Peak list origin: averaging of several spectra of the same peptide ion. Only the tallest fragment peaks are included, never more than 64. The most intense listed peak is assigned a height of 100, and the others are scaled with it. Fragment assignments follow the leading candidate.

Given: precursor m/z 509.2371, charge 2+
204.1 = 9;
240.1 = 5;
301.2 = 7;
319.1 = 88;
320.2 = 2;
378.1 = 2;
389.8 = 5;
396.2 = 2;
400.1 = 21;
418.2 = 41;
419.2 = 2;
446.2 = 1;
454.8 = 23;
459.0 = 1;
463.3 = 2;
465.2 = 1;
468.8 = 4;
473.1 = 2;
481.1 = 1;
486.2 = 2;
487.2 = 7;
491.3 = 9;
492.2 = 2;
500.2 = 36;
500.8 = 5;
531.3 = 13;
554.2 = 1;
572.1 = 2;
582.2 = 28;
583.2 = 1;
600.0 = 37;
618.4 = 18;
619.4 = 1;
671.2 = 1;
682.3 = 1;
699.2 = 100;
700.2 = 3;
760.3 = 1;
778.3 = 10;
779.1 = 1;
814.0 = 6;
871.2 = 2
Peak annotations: y2+ 204.1 | b2+ 240.1 | y3+ 319.1 | y7++ 389.8 | b3+ 400.1 | y4+ 418.2 | y4+ iso1 419.2 | b4+ 487.2 | prec-H2O++ 500.2 | y5+ 531.3 | b5-H2O+ 582.2 | y6+ 618.4 | y6+ iso1 619.4 | b6+ 699.2 | b6+ iso1 700.2 | y7+ 778.3
Suggested sequence: Q[Gln->pyro-Glu]QC[Carbamidomethyl]SLVDGK, probability 0.99
PTMs: cyclisation to pyroglutamate on Q1 and carbamidomethylation on C3
Formula: C41H68N12O16S
Calculated monoisotopic mass: 1016.4597 Da
Share of listed intensity explained: 76%
Protein match: Glucose-1-phosphatase (agp, P19926)
Protein's organism: Escherichia coli
Stretches of unproven order: Q1-Q2, G8-K9

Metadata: The analysed material came from Escherichia coli. These are CID spectra. Low-resolution MS/MS; allow 0.5 m/z on fragment masses.